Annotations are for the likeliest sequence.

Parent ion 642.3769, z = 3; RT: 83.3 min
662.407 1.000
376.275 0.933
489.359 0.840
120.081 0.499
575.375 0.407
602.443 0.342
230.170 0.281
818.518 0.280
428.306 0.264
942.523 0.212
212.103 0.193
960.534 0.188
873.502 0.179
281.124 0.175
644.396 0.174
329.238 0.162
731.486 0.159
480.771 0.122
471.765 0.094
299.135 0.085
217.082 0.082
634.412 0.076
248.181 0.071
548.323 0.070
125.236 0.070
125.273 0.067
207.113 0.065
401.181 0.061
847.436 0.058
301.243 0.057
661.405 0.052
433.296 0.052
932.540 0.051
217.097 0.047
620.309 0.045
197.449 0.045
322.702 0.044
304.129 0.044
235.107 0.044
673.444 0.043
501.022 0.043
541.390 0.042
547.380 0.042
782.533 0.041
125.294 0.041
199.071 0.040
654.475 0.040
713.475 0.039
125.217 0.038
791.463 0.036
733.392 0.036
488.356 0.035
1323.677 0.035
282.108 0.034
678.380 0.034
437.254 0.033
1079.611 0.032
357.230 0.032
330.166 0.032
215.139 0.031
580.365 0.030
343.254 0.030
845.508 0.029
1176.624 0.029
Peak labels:
376.275  y(1)
489.359  y(2)
602.443  y(3)
731.486  y(4)
818.518  y(5)
329.238  b(1)
428.306  b(2)
575.375  b(3)
662.407  b(4)
873.502  b(6)
960.534  b(7)
1323.677  b(10)
713.475  y(4)-H2O
644.396  b(4)-H2O
942.523  b(7)-H2O
1176.624  b(9)-H2O
301.243  a(1)
547.380  a(3)
634.412  a(4)
845.508  a(6)
932.540  a(7)
199.071  internal SE-H2O
207.113  internal FS-CO
212.103  internal PN
217.082  internal SE
217.097  internal FS-H2O
235.107  internal FS
281.124  internal SPN-H2O
299.135  internal SPN
330.166  internal SEL
120.081  immonium F
230.170  intact tag
Best candidate: (+229.16)-VVFSPNSFSELLK(+229.16), 0.99
Modified residues: a TMT 6/10/11-plex tag on the N-terminus and a TMT 6/10/11-plex tag on K13; Monoisotopic mass: 1924.1075 Da; Error: +0.7 ppm; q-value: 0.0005; Protein: peptide-methionine (S)-S-oxide reductase (msraa, A0A8C4ZL03); Protein positions: 117-129; Organism: Gadus morhua; Residues the ladder does not order: P5-N6

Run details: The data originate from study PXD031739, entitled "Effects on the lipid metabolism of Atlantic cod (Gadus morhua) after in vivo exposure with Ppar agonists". Biological source: Gadus morhua. Conditions of this sample: material: liver. The proteins were cleaved with trypsin. Note that the data were acquired on Q Exactive with HCD fragmentation.